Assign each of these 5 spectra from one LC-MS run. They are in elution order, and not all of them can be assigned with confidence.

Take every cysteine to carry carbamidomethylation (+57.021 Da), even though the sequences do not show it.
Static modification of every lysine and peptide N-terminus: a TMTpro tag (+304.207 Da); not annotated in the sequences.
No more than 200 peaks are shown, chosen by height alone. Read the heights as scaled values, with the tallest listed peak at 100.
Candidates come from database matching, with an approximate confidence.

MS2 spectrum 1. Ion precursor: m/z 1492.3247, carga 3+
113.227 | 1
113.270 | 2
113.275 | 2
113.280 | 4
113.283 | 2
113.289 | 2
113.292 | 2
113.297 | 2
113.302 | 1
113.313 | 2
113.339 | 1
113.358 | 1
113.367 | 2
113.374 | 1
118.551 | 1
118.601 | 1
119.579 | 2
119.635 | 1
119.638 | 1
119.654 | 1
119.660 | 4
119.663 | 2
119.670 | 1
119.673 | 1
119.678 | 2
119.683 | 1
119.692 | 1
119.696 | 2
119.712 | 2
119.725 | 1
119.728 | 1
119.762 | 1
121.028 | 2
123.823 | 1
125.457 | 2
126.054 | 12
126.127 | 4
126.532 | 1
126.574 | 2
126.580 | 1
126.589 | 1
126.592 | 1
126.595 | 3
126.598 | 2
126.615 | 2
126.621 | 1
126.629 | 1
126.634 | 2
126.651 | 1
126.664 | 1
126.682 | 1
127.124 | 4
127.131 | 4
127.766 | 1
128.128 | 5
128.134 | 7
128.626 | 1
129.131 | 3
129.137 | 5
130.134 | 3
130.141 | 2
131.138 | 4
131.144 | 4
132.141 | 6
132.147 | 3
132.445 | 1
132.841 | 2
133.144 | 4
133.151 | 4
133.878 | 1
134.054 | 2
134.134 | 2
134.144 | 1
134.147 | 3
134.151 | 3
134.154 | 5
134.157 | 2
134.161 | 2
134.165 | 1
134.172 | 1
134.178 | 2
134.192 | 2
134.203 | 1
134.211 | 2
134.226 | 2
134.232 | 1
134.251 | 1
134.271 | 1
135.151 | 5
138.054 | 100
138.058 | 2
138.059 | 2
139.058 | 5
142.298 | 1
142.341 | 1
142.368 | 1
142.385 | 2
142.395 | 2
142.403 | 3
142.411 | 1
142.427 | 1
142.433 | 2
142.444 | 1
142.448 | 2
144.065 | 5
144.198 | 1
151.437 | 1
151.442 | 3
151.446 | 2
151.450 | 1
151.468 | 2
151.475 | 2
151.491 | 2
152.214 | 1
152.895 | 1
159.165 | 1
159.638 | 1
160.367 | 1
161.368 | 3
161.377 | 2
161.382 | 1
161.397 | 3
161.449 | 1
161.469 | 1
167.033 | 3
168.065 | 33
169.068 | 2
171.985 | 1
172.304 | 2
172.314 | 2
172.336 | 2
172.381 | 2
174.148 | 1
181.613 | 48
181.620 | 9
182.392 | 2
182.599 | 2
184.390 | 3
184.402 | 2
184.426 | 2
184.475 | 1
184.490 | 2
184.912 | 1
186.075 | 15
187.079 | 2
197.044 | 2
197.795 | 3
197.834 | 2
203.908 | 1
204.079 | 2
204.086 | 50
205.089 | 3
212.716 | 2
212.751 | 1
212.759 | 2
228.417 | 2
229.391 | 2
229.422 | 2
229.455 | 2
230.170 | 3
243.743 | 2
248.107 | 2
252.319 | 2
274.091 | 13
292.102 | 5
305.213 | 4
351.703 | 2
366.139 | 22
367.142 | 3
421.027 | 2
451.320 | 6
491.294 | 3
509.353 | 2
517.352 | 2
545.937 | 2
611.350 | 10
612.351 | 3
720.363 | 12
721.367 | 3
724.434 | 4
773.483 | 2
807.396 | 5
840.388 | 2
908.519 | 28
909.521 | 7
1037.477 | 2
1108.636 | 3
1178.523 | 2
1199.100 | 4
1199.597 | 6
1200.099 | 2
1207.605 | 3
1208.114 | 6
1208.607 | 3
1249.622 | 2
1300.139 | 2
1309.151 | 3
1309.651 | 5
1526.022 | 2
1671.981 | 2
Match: WNDSPCNQSLPSICK carrying about 2061 Da of N-glycan of unsettled composition [high, 90%]
Fragment matches: 451.32: y1, 611.35: y2, 724.43: y3, 908.52: y5, 1108.64: y7, 491.29: b1, 720.36: b3, 807.40: b4, 1178.52: b7, 138.05: HexNAc fragment, 144.07: HexNAc fragment, 168.07: HexNAc-2H2O, 186.08: HexNAc-H2O, 204.09: HexNAc, 366.14: HexHexNAc, 1207.61: Y0++, 1309.15: Y1++, 305.21: cleaved tag, 126.13: reporter, 127.12: reporter, 127.13: reporter, 128.13: reporter, 128.13: reporter, 129.13: reporter, 129.14: reporter, 130.13: reporter, 130.14: reporter, 131.14: reporter, 131.14: reporter, 132.14: reporter, 132.15: reporter, 133.14: reporter, 133.15: reporter, 134.14: reporter, 134.15: reporter, 134.15: reporter, 134.15: reporter, 134.16: reporter, 135.15: reporter, 139.06: HexNAc fragment isotope, 169.07: HexNAc-2H2O isotope, 187.08: HexNAc-H2O isotope, 205.09: HexNAc isotope, 367.14: HexHexNAc isotope, 612.35: y2 isotope, 721.37: b3 isotope, 909.52: y5 isotope, 1208.11: Y0++ isotope, 1208.61: Y0++ 2nd isotope, 1309.65: Y1++ isotope

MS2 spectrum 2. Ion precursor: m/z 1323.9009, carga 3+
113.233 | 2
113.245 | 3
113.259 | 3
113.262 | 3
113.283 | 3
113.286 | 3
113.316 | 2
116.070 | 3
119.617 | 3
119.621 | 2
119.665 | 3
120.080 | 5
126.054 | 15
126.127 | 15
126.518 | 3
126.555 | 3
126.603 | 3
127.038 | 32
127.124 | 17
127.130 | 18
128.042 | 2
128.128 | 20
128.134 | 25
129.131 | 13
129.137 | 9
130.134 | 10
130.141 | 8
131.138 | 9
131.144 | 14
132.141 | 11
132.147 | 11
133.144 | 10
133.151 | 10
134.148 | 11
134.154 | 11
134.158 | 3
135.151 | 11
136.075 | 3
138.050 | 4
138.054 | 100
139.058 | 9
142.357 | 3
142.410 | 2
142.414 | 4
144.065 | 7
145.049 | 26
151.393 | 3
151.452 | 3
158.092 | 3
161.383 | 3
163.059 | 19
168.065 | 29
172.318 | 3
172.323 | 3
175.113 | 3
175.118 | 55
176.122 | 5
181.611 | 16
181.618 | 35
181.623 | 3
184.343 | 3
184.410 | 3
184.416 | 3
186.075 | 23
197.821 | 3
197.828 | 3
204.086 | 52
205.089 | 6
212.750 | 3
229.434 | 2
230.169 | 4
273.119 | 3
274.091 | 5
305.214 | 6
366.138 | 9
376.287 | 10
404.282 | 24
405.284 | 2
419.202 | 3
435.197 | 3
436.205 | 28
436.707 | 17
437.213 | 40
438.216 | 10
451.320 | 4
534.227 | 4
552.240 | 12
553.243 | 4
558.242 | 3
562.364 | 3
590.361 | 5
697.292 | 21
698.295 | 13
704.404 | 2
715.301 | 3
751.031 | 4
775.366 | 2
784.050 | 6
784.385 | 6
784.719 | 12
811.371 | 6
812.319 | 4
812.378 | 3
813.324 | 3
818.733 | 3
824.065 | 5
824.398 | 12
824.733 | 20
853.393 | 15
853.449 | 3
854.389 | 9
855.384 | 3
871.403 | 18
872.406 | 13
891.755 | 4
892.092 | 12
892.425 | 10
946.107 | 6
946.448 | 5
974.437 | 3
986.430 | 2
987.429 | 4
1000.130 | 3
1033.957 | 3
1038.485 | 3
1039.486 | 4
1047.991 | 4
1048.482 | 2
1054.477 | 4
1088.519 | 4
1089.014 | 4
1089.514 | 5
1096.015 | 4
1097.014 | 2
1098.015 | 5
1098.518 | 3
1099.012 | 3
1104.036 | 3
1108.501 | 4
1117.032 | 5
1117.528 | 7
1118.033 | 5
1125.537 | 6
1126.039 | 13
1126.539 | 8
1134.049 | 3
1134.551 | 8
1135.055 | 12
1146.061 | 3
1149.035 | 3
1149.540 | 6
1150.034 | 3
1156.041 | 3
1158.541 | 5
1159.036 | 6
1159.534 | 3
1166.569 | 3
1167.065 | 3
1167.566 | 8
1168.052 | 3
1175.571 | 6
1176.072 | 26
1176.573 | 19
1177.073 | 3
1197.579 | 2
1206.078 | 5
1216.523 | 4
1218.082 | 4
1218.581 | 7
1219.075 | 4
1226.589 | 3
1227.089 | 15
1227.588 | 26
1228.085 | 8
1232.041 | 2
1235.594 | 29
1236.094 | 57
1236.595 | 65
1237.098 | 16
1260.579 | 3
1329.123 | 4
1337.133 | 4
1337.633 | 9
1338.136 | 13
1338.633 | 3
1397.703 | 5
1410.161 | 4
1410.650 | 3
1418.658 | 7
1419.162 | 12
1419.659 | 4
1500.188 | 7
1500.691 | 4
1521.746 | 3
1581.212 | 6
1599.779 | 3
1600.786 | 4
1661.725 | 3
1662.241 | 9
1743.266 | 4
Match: VWN(HexNAc2Hex8)STFIEDYRDFDR [high, 90%]
Share of listed intensity explained: 58%
Backbone bonds with an ion: 7 of 14
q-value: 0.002
Order not shown by the fragments: N3-I7, E8-D9, Y10-R11, F13-D14
Fragment matches: 175.12: y1, 437.21: y3, 552.24: y4, 871.40: y6, 436.21: y6++, 558.24: y8++, 404.28: b1, 590.36: b2, 158.09: y1-NH3, 273.12: y2-NH3, 419.20: y3-H2O, 534.23: y4-H2O, 853.39: y6-H2O, 376.29: a1, 138.05: HexNAc fragment, 144.07: HexNAc fragment, 168.07: HexNAc-2H2O, 186.08: HexNAc-H2O, 204.09: HexNAc, 366.14: HexHexNAc, 824.07: Y1+++, 891.76: Y2+++, 1134.05: Y0++, 1235.59: Y1++, 1337.13: Y2++, 435.20: internal DYR, 120.08: F immonium, 305.21: cleaved tag, 126.13: reporter, 127.12: reporter, 127.13: reporter, 128.13: reporter, 128.13: reporter, 129.13: reporter, 129.14: reporter, 130.13: reporter, 130.14: reporter, 131.14: reporter, 131.14: reporter, 132.14: reporter, 132.15: reporter, 133.14: reporter, 133.15: reporter, 134.15: reporter, 134.15: reporter, 134.16: reporter, 135.15: reporter, 139.06: HexNAc fragment isotope, 176.12: y1 isotope, 205.09: HexNAc isotope, 405.28: b1 isotope, 436.71: y6++ isotope, 438.22: y3 isotope, 553.24: y4 isotope, 824.40: Y1+++ isotope, 824.73: Y1+++ 2nd isotope, 854.39: y6-H2O isotope, 872.41: y6 isotope, 892.09: Y2+++ isotope, 892.43: Y2+++ 2nd isotope, 1236.09: Y1++ isotope, 1236.60: Y1++ 2nd isotope, 1237.10: Y1++ 3rd isotope, 1337.63: Y2++ isotope, 1338.14: Y2++ 2nd isotope, 1338.63: Y2++ 3rd isotope

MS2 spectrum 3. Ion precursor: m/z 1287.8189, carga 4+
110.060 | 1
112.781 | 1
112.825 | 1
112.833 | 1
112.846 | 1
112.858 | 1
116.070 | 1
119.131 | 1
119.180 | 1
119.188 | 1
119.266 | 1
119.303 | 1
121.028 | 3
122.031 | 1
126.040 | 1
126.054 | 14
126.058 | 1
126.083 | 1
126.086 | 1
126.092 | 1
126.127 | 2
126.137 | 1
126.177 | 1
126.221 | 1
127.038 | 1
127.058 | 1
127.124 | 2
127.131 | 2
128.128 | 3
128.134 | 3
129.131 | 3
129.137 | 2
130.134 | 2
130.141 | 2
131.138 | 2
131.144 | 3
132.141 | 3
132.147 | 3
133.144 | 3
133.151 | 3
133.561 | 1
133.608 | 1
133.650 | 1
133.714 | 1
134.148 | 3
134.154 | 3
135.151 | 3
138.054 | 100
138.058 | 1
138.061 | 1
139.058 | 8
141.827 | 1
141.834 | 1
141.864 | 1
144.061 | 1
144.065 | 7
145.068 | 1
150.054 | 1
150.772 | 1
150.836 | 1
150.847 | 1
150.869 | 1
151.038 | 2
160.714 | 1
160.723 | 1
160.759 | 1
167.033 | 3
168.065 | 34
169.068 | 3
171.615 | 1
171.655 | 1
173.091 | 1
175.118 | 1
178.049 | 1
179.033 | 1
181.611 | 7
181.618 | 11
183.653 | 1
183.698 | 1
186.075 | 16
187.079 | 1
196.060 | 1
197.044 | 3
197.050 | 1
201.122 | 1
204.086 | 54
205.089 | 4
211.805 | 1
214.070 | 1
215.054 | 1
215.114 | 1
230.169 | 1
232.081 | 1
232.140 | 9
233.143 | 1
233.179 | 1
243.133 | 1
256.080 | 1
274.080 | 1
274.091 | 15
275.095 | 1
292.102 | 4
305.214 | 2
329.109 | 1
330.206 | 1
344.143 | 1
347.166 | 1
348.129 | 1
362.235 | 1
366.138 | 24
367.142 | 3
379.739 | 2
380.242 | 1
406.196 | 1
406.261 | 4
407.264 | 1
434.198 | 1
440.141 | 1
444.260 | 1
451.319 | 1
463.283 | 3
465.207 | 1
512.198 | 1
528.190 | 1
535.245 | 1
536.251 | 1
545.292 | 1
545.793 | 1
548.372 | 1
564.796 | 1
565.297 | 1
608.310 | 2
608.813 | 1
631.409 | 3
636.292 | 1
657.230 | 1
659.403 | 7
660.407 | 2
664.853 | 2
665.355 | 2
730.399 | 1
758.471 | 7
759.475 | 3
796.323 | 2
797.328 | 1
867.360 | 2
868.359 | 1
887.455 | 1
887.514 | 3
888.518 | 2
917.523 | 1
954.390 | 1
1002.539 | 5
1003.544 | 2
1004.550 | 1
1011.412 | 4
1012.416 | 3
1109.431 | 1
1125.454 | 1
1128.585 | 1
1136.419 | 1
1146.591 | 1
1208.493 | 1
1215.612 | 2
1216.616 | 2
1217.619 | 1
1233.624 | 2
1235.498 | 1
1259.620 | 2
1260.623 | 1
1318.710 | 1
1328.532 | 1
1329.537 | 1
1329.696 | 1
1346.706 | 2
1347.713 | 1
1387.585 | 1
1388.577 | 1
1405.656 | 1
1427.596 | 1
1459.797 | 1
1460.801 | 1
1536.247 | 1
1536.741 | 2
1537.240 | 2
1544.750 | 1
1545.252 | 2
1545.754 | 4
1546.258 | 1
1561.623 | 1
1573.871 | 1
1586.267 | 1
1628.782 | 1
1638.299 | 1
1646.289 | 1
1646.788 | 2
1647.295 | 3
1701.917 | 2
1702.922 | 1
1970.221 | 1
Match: no peptide assigned

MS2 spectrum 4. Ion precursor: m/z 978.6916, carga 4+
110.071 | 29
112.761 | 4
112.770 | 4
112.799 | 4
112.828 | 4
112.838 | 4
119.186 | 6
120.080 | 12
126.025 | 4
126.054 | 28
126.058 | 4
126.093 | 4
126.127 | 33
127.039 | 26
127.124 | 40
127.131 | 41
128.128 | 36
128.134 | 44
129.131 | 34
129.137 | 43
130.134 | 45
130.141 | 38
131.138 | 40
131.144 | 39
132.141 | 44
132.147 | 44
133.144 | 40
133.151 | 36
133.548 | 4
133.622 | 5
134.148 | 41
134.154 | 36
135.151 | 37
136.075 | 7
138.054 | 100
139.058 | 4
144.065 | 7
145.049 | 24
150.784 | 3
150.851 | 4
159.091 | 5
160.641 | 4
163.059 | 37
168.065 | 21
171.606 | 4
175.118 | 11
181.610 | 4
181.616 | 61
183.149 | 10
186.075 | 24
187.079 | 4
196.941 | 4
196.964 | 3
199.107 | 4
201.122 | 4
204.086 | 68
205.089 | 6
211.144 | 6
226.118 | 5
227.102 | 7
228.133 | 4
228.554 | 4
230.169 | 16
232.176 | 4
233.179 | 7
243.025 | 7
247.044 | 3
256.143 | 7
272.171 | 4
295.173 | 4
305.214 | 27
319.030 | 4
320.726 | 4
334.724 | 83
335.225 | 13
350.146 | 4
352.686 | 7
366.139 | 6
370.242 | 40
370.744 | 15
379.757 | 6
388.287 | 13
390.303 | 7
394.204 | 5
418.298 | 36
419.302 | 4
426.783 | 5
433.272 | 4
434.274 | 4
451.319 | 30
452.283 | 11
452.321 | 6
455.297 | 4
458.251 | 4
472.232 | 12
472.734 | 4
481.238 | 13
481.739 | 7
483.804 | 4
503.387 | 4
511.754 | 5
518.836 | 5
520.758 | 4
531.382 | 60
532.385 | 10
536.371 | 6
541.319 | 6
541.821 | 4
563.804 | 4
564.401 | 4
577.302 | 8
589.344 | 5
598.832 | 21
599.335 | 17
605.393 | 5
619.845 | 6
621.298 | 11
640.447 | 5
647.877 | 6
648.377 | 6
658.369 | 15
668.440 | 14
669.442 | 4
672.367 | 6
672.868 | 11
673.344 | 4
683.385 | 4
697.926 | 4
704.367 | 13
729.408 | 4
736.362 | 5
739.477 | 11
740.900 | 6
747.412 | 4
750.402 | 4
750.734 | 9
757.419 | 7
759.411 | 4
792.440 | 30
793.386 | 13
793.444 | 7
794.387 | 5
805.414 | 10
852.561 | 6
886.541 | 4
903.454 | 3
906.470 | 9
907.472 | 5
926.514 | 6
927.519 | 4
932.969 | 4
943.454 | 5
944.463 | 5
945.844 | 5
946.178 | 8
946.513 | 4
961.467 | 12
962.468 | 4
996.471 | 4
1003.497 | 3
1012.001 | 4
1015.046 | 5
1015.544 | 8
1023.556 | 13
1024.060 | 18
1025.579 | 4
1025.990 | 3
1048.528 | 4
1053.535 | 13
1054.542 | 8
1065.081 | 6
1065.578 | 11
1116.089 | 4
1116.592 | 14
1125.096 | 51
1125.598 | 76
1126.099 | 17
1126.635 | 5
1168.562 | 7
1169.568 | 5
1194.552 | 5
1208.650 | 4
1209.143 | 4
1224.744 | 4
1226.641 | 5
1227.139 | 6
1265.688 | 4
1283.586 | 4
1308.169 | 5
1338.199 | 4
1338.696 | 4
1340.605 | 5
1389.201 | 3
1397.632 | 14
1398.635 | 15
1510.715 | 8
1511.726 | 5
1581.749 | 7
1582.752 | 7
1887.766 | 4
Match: LLHALGGDDFLGMLN(HexNAc2Hex9)R isolated at M+1 [high, 90%]
Share of listed intensity explained: 62%
Backbone bonds with an ion: 10 of 15
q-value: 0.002
Order not shown by the fragments: G6-D8, L11-G12, M13-N15
Fragment matches: 175.12: y1, 1194.55: y11, 418.30: b1, 531.38: b2, 668.44: b3, 334.72: b3++, 739.48: b4, 370.24: b4++, 852.56: b5, 426.78: b5++, 541.32: b8++, 598.83: b9++, 672.37: b10++, 757.42: b12++, 390.30: a1, 503.39: a2, 640.45: a3, 138.05: HexNAc fragment, 144.07: HexNAc fragment, 168.07: HexNAc-2H2O, 186.08: HexNAc-H2O, 204.09: HexNAc, 366.14: HexHexNAc, 1023.56: Y0++, 1125.10: Y1++, 1226.64: Y2++, 228.13: internal LN, 110.07: H immonium, 120.08: F immonium, 305.21: cleaved tag, 126.13: reporter, 127.12: reporter, 127.13: reporter, 128.13: reporter, 128.13: reporter, 129.13: reporter, 129.14: reporter, 130.13: reporter, 130.14: reporter, 131.14: reporter, 131.14: reporter, 132.14: reporter, 132.15: reporter, 133.14: reporter, 133.15: reporter, 134.15: reporter, 134.15: reporter, 135.15: reporter, 139.06: HexNAc fragment isotope, 187.08: HexNAc-H2O isotope, 205.09: HexNAc isotope, 335.23: b3++ isotope, 370.74: b4++ isotope, 419.30: b1 isotope, 532.39: b2 isotope, 541.82: b8++ isotope, 599.34: b9++ isotope, 669.44: b3 isotope, 672.87: b10++ isotope, 1024.06: Y0++ isotope, 1125.60: Y1++ isotope, 1126.10: Y1++ 2nd isotope, 1227.14: Y2++ isotope

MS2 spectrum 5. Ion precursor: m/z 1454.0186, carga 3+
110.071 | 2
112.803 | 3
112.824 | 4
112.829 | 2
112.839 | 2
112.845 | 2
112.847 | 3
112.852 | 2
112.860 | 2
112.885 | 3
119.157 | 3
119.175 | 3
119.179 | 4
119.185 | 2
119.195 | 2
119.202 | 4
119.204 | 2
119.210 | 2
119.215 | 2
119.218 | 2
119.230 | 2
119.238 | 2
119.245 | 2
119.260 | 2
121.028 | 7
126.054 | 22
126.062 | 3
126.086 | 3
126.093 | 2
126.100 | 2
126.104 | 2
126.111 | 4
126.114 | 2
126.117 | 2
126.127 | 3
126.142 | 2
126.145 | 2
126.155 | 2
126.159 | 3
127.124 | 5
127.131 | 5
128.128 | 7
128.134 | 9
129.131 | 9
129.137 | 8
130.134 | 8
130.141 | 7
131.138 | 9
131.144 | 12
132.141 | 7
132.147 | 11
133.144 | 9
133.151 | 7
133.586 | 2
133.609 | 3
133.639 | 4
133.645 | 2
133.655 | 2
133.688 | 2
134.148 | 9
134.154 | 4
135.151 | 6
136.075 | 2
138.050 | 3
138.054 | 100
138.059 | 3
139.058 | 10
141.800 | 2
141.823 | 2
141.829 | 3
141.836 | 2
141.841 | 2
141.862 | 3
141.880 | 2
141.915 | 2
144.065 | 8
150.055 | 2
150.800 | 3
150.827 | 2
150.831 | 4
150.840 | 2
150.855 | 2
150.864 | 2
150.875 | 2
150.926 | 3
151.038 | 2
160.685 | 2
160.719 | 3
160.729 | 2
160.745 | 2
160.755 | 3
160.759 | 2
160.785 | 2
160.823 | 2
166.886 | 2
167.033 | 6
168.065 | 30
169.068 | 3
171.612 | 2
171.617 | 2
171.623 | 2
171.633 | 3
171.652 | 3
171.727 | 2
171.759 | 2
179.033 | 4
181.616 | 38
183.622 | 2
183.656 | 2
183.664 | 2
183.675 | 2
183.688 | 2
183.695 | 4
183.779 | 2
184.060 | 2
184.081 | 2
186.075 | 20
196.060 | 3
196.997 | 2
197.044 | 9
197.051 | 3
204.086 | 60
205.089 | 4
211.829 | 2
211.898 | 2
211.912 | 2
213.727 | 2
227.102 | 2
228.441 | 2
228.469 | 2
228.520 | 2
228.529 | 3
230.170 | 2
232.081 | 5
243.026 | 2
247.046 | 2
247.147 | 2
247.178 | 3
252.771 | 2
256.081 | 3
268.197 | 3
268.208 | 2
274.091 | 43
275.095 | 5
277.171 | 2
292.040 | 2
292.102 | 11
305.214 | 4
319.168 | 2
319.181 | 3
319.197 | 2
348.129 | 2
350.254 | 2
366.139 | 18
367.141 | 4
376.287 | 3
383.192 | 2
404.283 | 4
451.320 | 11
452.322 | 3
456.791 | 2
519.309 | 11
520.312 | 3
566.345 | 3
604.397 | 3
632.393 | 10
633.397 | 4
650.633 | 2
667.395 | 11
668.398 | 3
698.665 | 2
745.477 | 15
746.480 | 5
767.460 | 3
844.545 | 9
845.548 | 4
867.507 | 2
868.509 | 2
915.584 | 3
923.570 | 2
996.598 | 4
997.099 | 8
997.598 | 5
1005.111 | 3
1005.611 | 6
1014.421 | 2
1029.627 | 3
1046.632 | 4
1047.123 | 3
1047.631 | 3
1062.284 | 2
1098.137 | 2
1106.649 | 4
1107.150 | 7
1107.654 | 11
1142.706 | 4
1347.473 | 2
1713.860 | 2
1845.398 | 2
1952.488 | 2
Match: VDIIVANLTVTDK plus an N-glycan near 2351 Da; its composition is open [high, 90%]
Fragment matches: 451.32: y1, 566.35: y2, 667.40: y3, 867.51: y5, 404.28: b1, 519.31: b2, 632.39: b3, 745.48: b4, 844.55: b5, 915.58: b6, 1029.63: b7, 1142.71: b8, 376.29: a1, 604.40: a3, 138.05: HexNAc fragment, 144.07: HexNAc fragment, 168.07: HexNAc-2H2O, 186.08: HexNAc-H2O, 204.09: HexNAc, 366.14: HexHexNAc, 1005.11: Y0++, 1106.65: Y1++, 305.21: cleaved tag, 126.12: reporter, 126.13: reporter, 127.12: reporter, 127.13: reporter, 128.13: reporter, 128.13: reporter, 129.13: reporter, 129.14: reporter, 130.13: reporter, 130.14: reporter, 131.14: reporter, 131.14: reporter, 132.14: reporter, 132.15: reporter, 133.14: reporter, 133.15: reporter, 134.15: reporter, 134.15: reporter, 135.15: reporter, 139.06: HexNAc fragment isotope, 169.07: HexNAc-2H2O isotope, 205.09: HexNAc isotope, 367.14: HexHexNAc isotope, 452.32: y1 isotope, 520.31: b2 isotope, 633.40: b3 isotope, 668.40: y3 isotope, 746.48: b4 isotope, 845.55: b5 isotope, 868.51: y5 isotope, 1005.61: Y0++ isotope, 1107.15: Y1++ isotope, 1107.65: Y1++ 2nd isotope

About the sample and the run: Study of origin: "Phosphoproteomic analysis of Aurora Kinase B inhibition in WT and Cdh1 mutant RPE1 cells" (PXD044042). Source species: Homo sapiens. Peptides were produced with trypsin as the protease. Spectra were recorded on Orbitrap Eclipse using HCD fragmentation.